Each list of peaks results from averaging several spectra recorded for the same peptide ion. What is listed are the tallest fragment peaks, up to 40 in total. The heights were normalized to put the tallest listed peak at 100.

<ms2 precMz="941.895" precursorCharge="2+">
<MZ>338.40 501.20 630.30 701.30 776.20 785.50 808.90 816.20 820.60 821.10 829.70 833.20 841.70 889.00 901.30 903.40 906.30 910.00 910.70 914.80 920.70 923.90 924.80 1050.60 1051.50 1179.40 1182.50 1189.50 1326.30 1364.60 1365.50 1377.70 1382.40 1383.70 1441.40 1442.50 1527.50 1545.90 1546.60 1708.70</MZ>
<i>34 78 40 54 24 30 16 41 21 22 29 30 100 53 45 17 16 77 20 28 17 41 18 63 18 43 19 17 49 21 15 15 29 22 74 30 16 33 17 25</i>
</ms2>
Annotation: 338.40: y2 +YR, 501.20: y3 +Y, 630.30: y4 +E, 701.30: y5 +A, 816.20: y6 +D, 1050.60: y8 +SM[Oxidation], 1179.40: y9 +E, 1326.30: y10 +M[Oxidation], 1441.40: y11 +D, 785.50: y12²⁺ +Q, 841.70: y13²⁺ +L, 833.20: b7, 1182.50: b10 +SM[Oxidation]D, 1382.40: b12 +AE, 1708.70: b14 +YY, 776.20: y12-H2O²⁺, 903.40: b8-NH3, 1364.60: b12-H2O, 1527.50: b13-H2O, 1051.50: y8+i, 1442.50: y11+i
Plausible peptides:
1. VTLQDM[Oxidation]ESM[Oxidation]DAEYYR - 99%
Formula: C78H119N19O31S2
Monoisotopic mass: 1881.7761 Da
Protein: E3 ubiquitin-protein ligase pub1 (pub1, Q92462)
Residues: 537-551

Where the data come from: Species: Schizosaccharomyces pombe. For these spectra the fragmentation method was CID. MS2 resolution: low (0.5 m/z tolerance).